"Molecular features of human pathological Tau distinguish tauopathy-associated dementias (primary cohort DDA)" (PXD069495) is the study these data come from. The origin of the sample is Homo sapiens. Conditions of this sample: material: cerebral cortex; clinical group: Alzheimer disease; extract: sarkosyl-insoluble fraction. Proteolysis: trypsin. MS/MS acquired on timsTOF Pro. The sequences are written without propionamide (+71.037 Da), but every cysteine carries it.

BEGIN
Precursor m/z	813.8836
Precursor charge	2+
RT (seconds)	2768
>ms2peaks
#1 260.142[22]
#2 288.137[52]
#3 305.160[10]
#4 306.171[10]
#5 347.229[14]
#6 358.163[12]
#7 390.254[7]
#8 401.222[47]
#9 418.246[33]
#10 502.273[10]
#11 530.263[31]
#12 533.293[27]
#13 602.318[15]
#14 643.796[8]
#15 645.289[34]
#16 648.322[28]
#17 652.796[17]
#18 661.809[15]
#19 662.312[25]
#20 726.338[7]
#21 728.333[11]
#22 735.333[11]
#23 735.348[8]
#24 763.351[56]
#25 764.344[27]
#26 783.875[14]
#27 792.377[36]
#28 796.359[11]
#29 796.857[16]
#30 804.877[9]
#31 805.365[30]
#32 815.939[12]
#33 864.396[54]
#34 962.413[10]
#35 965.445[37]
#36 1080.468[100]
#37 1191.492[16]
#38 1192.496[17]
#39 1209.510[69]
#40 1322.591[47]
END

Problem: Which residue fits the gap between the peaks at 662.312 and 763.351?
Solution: A gap of 101.039 fits threonine (T), residue mass 101.048.

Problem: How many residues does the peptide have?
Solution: The peptide is 14 residues long.

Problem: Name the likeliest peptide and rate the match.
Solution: R[Deamidated]FLEDTTDDGELSK - 90%

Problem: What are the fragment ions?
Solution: 1080.468 y10 | 1209.510 y11 | 763.351 b6 | 864.396 b7 | 288.137 b2-NH3 | 401.222 b3-NH3 | 1322.591 y12 | 965.445 y9 | 645.289 b5-NH3 | 418.246 b3 | 530.263 b4-NH3 | 805.365 precursor-NH3++ | 648.322 y6 | 533.293 y5 | 662.312 b5 | 652.796 y12-H2O++ | 1192.496 y11-NH3 | 1191.492 y11-H2O | 661.809 y12++ | 347.229 y3 | 358.163 int LED | 735.333 y13++ | 962.413 b8-NH3 | 305.160 b2 | 804.877 precursor-H2O++ | 390.254 a3 | 726.338 y13-H2O++

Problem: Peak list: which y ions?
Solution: y3, y5, y6, y9, y10, y11, y12 and y13.

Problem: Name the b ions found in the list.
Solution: b2, b3, b5, b6 and b7.

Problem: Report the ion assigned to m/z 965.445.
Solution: That's y9 at m/z 965.445, in other words the last 9 residues (TTDDGELSK), charge 1+.